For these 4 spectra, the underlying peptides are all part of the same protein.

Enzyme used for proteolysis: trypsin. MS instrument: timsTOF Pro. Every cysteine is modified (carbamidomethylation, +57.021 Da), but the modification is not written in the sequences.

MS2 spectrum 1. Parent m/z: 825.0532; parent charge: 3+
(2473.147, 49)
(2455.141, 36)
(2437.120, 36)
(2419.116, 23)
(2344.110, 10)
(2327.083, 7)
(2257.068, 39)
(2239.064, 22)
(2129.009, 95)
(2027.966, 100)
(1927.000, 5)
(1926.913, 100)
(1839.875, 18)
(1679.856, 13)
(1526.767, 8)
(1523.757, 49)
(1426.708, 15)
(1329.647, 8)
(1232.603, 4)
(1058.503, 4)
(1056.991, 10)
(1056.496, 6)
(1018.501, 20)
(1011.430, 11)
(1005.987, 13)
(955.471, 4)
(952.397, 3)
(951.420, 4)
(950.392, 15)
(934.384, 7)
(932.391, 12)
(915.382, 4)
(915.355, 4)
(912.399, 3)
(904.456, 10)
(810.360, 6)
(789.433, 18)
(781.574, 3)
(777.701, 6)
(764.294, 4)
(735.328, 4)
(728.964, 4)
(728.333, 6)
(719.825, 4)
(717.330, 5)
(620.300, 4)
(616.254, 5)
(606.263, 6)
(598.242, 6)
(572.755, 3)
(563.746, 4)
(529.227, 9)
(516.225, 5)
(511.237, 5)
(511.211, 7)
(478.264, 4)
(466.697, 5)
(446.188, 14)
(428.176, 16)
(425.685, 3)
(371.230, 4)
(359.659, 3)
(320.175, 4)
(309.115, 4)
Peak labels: y7 at 789.433, y8 +D at 904.456, y9 +N at 1018.501, y11 +DV at 1232.603, y12 +P at 1329.647, y13 +P at 1426.708, y14 +P at 1523.757, y15 +R at 1679.856, y16 +C at 1839.875, y17 +S at 1926.913, y18 +T at 2027.966, y19 +T at 2129.009, y20 +Q at 2257.068, y21 +S at 2344.110, b4 at 446.188, b8 at 950.392, b10++ +PP at 572.755, b13++ +PDV at 728.333, y3-H2O at 371.230, y18-NH3++ at 1005.987, y19-NH3++ at 1056.496, y20-H2O at 2239.064, b4-H2O at 428.176, b5-H2O at 529.227, b6-H2O at 616.254, b8-H2O at 932.391, b8-H2O++ at 466.697, b10-H2O++ at 563.746, b13-NH3++ at 719.825, p at 2473.147, internal PPPDVN at 620.300, y19-NH3++ 13C at 1056.991
Proposed peptide: ESQTTSCRPPPDVNDADTIELK (firm, 99%)

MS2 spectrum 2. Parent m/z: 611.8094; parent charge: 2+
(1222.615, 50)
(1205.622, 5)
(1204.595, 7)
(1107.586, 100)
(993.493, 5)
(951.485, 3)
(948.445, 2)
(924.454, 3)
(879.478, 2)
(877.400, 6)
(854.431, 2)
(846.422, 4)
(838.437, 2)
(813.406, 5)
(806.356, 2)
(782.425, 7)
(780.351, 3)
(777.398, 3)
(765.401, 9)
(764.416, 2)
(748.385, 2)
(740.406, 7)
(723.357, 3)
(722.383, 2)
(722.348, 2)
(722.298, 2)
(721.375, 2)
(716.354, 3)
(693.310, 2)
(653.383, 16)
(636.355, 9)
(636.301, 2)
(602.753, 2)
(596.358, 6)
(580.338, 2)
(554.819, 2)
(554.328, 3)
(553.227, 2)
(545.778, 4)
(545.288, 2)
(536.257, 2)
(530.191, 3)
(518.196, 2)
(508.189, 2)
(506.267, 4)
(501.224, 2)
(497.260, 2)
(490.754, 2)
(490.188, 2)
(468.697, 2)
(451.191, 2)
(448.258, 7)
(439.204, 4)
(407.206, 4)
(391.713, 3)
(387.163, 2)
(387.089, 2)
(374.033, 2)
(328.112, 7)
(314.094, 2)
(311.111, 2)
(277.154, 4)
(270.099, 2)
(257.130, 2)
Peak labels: y5 at 596.358, y6 +G at 653.383, y7 +E at 782.425, y7++ at 391.713, y8++ +I at 448.258, y10 +PD at 1107.586, b3 +DPD at 328.112, y6-NH3 at 636.355, y7-H2O at 764.416, y7-NH3 at 765.401, y9-NH3++ at 497.260, y10-H2O++ at 545.288, y10-NH3++ at 545.778, p at 1222.615
Proposed peptide: DPDIEGPARPR (firm, 98%)

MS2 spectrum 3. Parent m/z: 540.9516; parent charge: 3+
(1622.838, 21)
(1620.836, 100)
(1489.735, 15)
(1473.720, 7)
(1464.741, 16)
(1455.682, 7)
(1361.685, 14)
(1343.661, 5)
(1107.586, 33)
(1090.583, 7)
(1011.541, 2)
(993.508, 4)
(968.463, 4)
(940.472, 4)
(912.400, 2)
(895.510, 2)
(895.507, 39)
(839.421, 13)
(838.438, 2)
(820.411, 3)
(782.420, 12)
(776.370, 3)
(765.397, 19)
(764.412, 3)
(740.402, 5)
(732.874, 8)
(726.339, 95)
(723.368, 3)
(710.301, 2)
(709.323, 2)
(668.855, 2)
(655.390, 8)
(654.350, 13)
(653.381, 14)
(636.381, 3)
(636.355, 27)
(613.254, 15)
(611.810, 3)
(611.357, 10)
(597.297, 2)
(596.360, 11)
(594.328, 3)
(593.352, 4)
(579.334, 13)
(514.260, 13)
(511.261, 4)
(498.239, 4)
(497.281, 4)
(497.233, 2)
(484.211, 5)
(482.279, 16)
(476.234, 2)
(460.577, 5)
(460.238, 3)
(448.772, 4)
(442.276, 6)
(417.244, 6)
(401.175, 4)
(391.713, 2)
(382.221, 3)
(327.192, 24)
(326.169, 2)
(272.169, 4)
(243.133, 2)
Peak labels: y2 +PR at 272.169, y5 +PAR at 596.360, y6 +G at 653.381, y6++ at 327.192, y7 +E at 782.420, y7++ at 391.713, y8 +I at 895.510, y10 +PD at 1107.586, y11++ +D at 611.810, b2 +IE at 243.133, b4 +RD at 514.260, b6 +PD at 726.339, b7 +I at 839.421, b8 +E at 968.463, y4-NH3 at 482.279, y5-NH3 at 579.334, y6-NH3 at 636.355, y7-H2O at 764.412, y7-NH3 at 765.397, y9-NH3 at 993.508, y12-NH3 at 1361.685, y13-H2O at 1489.735, b4-NH3 at 497.233, a8 at 940.472, p at 1620.836, internal PDI at 326.169, internal GPAR at 382.221, internal ERD at 401.175, internal RDPD at 484.211
Proposed peptide: IERDPDIEGPARPR (firm, 99%)

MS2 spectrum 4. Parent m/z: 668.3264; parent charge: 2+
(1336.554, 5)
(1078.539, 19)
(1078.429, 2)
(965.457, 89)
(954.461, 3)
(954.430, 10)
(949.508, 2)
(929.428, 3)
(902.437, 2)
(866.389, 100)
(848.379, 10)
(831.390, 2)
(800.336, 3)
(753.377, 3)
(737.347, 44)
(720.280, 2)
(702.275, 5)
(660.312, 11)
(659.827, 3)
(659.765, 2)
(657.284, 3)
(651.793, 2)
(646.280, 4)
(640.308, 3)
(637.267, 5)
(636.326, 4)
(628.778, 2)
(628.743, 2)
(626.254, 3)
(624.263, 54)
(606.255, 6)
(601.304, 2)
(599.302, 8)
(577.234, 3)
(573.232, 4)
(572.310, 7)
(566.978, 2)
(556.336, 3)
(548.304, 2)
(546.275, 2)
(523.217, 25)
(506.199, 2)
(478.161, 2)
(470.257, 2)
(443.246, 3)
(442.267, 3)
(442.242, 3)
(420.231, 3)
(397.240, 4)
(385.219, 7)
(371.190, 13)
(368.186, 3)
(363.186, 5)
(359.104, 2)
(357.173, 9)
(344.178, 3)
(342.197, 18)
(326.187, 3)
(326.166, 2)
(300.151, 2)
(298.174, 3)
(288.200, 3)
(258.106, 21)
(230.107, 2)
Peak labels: y3 +SEK at 363.186, y4 +C at 523.217, y5 +T at 624.263, y6 +I at 737.347, y7 +E at 866.389, y8 +V at 965.457, y9 +I at 1078.539, b3 +AGE at 258.106, b4 +I at 371.190, b5 +V at 470.257, b6 +E at 599.302, y5-H2O at 606.255, y7-H2O at 848.379, a5 at 442.267, internal EIT at 344.178, internal VEIT at 443.246, internal TCSE at 478.161
Proposed peptide: AGEIVEITCSEK (firm, 99%)

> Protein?
Complement factor H-like isoform X1 (LOC113064969, A0A6P6M5B8, Carassius auratus).

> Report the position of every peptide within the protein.
AGEIVEITCSEK (936-947), IERDPDIEGPARPR (991-1004), DPDIEGPARPR (994-1004), ESQTTSCRPPPDVNDADTIELK (1185-1206).

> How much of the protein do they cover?
48 of 1313 residues, which is 4%.